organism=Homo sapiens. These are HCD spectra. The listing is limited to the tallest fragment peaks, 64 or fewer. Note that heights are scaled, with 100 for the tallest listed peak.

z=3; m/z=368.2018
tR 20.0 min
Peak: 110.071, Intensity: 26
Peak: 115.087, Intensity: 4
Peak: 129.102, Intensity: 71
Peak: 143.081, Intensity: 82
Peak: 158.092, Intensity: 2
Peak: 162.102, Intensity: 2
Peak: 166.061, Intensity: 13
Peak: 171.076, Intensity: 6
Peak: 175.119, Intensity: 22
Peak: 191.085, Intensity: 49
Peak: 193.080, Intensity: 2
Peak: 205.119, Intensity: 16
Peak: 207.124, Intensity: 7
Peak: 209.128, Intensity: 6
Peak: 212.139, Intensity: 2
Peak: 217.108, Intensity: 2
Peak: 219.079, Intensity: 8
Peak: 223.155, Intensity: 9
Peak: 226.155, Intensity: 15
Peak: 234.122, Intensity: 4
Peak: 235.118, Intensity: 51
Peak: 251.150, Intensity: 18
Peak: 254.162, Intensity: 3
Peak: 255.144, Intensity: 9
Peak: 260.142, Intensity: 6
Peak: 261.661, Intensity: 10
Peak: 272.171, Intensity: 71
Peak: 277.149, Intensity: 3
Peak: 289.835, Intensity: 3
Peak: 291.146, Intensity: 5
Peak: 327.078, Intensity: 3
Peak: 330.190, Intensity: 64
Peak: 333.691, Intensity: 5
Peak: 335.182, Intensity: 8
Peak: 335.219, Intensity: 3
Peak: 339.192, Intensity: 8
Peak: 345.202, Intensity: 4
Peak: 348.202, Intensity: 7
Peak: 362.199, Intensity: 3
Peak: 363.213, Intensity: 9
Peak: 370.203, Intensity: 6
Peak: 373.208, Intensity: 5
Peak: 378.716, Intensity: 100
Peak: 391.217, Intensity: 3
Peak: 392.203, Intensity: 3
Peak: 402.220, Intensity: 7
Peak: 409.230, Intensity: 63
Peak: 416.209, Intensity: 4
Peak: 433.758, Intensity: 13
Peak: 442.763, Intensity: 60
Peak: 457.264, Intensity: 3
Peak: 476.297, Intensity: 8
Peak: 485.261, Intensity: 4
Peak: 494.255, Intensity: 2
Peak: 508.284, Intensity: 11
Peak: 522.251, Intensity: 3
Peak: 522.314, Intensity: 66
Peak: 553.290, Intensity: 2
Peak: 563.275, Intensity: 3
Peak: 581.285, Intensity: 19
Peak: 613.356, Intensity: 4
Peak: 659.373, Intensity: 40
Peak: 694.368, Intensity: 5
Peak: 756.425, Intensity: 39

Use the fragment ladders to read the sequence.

Neutral mass 1101.584 Da (precursor m/z 368.2018, 3+).

Reading the y ions from the C-terminus, with water plus a proton (19.018) as the start:
y1 175.119: +156.101 = R
y2 272.171: +97.052 = P
y3 409.230: +137.059 = H
y4 522.314: +113.084 = L/I
y5 659.373: +137.059 = H
y6 756.425: +97.052 = P
Last y -> MH+ (whole peptide): 346.17 = an unresolved gap

b series, N-terminal end first, starting from the mass of a proton (1.007):
b2 219.079: +218.072 = possibly A + M(+15.99), or M + S
b? 581.285: +362.206 = an unresolved gap
b? 694.368: +113.083 = L/I
Last b -> MH+ - H2O (whole peptide): 390.21 = an unresolved gap

Between the cleavages of b 219.079 and y 756.425, by the precursor mass: 128.09 = K

Sequence with mass gaps: {218.072}KPHLHPR. L is written for L/I.

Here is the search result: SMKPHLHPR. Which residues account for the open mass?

- SM: calculated 218.073, observed 218.072
Total: 1101.587 Da calculated, 1101.584 Da from the precursor.

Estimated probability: 99%
Marked peaks: {"175.119": "y1", "272.171": "y2", "409.230": "y3", "205.119": "y3²⁺", "522.314": "y4", "261.661": "y4²⁺", "659.373": "y5", "330.190": "y5²⁺", "756.425": "y6", "378.716": "y6²⁺", "442.763": "y7²⁺", "508.284": "y8²⁺", "339.192": "y8³⁺", "219.079": "b2", "581.285": "b5", "291.146": "b5²⁺", "694.368": "b6", "158.092": "y1-NH3", "254.162": "y2-H2O", "255.144": "y2-NH3", "391.217": "y3-H2O", "392.203": "y3-NH3", "370.203": "y6-NH3²⁺", "563.275": "b5-H2O", "191.085": "a2", "553.290": "a5", "362.199": "prec-H2O³⁺", "207.124": "int PH-CO", "223.155": "int HL-CO", "226.155": "int KP", "235.118": "int PH", "251.150": "int HL", "260.142": "int MK", "348.202": "int PHL", "363.213": "int KPH", "476.297": "int KPHL", "485.261": "int PHLH", "494.255": "int MKPH", "110.071": "imm. H"}